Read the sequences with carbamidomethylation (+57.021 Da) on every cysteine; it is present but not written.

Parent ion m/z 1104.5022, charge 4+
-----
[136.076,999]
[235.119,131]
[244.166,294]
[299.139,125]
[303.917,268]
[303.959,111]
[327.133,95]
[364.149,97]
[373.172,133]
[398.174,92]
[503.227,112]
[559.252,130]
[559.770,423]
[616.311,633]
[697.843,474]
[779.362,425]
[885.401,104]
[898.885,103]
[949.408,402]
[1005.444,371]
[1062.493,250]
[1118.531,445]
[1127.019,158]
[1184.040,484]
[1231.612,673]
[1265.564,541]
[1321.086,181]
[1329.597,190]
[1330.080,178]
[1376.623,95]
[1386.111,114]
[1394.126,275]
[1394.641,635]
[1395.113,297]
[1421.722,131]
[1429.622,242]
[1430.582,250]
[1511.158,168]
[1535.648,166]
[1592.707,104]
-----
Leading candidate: HPYFYAPELLYYAEQYNEILTQCCAEADKESCLTPK
Confidence: 0.90
Close rivals: n/a
Monoisotopic mass: 4413.9908 Da
Precursor error: -2.5 ppm
Share of listed intensity explained: 78%
Protein match: Albumin (Alb, P07724)
Location: 170-205
Species: Mus musculus
Fragment ions: {"y2": 244.166, "y15^2": 898.885, "y16^2": 949.408, "y18^2": 1062.493, "y19^2": 1127.019, "y20^2": 1184.040, "y21^2": 1265.564, "y22^2": 1329.597, "y23^2": 1394.126, "y24^2": 1429.622, "y25^2": 1511.158, "y26^2": 1592.707, "b2": 235.119, "b6": 779.362, "b8": 1005.444, "b8^2": 503.227, "b9": 1118.531, "b9^2": 559.770, "b10": 1231.612, "b10^2": 616.311, "b11^2": 697.843, "y22-NH3^2": 1321.086, "int. YY-CO": 299.139, "int. YY": 327.133, "int. YAE": 364.149, "int. DKE": 373.172, "int. YYA": 398.174, "imm. Y": 136.076}

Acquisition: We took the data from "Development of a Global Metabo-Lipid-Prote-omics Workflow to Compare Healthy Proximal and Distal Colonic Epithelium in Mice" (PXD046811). The sample was prepared from Mus musculus. Protease used: trypsin. Instrument: Q Exactive HF-X; fragmentation: HCD.